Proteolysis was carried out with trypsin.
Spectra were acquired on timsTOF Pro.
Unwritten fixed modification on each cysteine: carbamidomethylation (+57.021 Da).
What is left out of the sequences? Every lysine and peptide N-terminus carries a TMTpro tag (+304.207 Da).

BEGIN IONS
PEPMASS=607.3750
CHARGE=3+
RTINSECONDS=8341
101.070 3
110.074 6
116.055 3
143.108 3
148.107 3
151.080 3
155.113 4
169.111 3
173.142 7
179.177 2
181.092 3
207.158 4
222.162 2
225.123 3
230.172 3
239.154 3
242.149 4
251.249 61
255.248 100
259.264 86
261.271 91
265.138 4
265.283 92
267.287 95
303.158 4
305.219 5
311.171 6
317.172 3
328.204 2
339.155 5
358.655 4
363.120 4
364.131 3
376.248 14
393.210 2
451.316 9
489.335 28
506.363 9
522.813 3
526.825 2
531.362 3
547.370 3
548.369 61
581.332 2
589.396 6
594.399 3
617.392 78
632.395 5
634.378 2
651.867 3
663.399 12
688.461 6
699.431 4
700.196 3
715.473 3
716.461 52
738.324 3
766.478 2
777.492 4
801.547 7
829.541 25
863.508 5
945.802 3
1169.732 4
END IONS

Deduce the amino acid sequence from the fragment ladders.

With m/z 607.3750 and charge 3+, the precursor has a neutral mass of 1819.103 Da.

y series, read from the C-terminus, starting from water plus a proton (19.018):
y1 451.316: +432.298 = K(+304.21)
y2 548.369: +97.053 = P
y3 663.399: +115.030 = D
y5 863.508: +200.109 = tentatively L/I + S, or T + V, order unknown
Between the last y ion and the whole peptide (MH+): 956.60 = an open gap

Start at 1.007 (a proton) and follow the b series from the N-terminus:
b1 376.248: +375.241 = A with the terminal +304.21
b2 489.335: +113.087 = L/I
b3 617.392: +128.057 = Q
b4 716.461: +99.069 = V
b5 829.541: +113.080 = L/I

The complement of y 863.508 lies 128.07 from b 829.541: Q

The steps fix ALQVLQ[200.109 Da]DPK, where a mass stands for residues that they leave open. Any L could be I.

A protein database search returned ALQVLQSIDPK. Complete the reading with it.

The gap of 200.109 is SI, calculated 200.116.
Total: 1819.106 Da calculated, 1819.103 Da from the precursor.

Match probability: 0.99
Annotated peaks: 451.316: y1 | 548.369: y2 | 663.399: y3 | 863.508: y5 | 376.248: b1 | 489.335: b2 | 617.392: b3 | 716.461: b4 | 829.541: b5 | 699.431: b4-NH3 | 589.396: a3 | 688.461: a4 | 801.547: a5 | 101.070: immonium Q